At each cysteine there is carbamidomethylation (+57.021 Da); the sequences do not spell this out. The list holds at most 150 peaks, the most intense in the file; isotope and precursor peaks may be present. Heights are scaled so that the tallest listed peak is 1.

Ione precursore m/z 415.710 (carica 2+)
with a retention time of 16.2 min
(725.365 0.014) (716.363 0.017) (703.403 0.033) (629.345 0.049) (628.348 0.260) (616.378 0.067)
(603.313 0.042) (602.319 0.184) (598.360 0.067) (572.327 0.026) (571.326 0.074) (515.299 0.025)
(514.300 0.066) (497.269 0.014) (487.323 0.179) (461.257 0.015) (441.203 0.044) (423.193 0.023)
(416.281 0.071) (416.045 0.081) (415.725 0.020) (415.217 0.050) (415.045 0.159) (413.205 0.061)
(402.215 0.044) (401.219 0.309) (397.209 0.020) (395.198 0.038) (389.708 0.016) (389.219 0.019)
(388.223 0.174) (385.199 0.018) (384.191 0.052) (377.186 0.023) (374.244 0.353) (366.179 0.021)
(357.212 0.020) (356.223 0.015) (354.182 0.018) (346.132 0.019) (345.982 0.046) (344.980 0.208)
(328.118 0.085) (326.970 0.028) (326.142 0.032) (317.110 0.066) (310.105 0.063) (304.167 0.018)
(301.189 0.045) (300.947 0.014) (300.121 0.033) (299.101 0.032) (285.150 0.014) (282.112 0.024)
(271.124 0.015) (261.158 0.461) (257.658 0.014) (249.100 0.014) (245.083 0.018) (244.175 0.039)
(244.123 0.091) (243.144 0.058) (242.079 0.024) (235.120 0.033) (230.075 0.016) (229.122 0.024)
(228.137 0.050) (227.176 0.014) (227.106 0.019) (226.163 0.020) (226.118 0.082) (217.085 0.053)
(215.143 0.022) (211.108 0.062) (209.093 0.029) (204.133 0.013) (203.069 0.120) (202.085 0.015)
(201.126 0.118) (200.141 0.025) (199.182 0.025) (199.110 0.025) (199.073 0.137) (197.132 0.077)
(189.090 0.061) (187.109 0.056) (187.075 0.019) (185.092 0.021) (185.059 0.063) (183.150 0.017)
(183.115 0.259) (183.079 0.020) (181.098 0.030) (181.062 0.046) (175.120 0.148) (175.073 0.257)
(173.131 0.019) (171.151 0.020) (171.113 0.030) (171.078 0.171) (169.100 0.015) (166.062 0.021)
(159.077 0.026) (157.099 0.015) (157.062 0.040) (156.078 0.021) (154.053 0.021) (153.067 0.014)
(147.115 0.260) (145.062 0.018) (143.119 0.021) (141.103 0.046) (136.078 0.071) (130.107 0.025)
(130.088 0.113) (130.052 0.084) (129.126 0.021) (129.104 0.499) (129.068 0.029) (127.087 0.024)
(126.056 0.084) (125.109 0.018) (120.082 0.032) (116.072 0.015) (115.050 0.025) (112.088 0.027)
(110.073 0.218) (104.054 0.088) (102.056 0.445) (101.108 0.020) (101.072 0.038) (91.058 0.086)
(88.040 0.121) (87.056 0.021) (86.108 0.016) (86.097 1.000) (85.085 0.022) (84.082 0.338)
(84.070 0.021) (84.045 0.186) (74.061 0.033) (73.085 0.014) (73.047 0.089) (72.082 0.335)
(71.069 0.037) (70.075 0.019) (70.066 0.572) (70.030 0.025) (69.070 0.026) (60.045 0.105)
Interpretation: DSGGLPER
Estimated probability: 75%
Observed mass: 829.405 Da
Explained peaks: 175.12 [y1], 304.17 [y2], 401.22 [y3], 514.30 [y4], 257.66 [y4 2+], 571.33 [y5], 628.35 [y6], 203.07 [b2], 317.11 [b4], 384.19 [y3-NH3], 497.27 [y4-NH3], 185.06 [b2-H2O], 242.08 [b3-H2O], 299.10 [b4-H2O], 88.04 [a1], 175.07 [a2], 202.09 [int. SGG], 228.14 [int. GGL], 60.05 [immonium S], 70.07 [immonium P], 84.05 [immonium E-H2O], 86.10 [immonium L/I], 102.06 [immonium E], 112.09 [immonium R-NH3], 71.07 [immonium P M+1], 515.30 [y4 M+1], 572.33 [y5 M+1]

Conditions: Derived from Homo sapiens. The sample: strain: HK-2; material: cells. Proteins were cut into peptides with trypsin. Spectra were acquired by HCD fragmentation; the instrument was Q Exactive.